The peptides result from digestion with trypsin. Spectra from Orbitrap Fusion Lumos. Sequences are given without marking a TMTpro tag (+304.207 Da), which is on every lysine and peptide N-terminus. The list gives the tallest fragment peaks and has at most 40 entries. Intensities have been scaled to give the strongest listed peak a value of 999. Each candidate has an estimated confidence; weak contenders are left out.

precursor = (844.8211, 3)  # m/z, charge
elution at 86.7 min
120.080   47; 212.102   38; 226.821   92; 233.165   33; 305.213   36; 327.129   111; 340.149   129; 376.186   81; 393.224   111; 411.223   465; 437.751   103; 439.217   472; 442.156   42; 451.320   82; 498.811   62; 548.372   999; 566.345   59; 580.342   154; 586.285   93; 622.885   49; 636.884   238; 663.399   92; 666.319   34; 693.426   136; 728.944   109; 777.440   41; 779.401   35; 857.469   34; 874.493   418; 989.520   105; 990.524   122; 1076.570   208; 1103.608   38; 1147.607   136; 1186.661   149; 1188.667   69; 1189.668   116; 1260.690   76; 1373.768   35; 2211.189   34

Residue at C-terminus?
Arginine, R.

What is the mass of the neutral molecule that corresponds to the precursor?
2531.441 Da, obtained as 3 × (m/z − 1.00728).

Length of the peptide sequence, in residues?
Length: 17 residues.

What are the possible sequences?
{"MKQYLIAPSILSADFAR": "99%"}

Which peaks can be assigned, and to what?
120.080: immonium F, 305.213: intact tag, 393.224: y3, 498.811: b3 2+, 580.342: b4 2+, 636.884: b5 2+, 666.319: y6, 693.426: b6 2+, 728.944: b7 2+, 779.401: y7, 1076.570: y10, 1147.607: y11, 1260.690: y12, 1373.768: y13

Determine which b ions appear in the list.
b3, b4, b5, b6 and b7.

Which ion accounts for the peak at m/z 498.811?
The ion b3 2+ gives the peak at m/z 498.811; it corresponds to the first 3 residues (MKQ), charge 2+.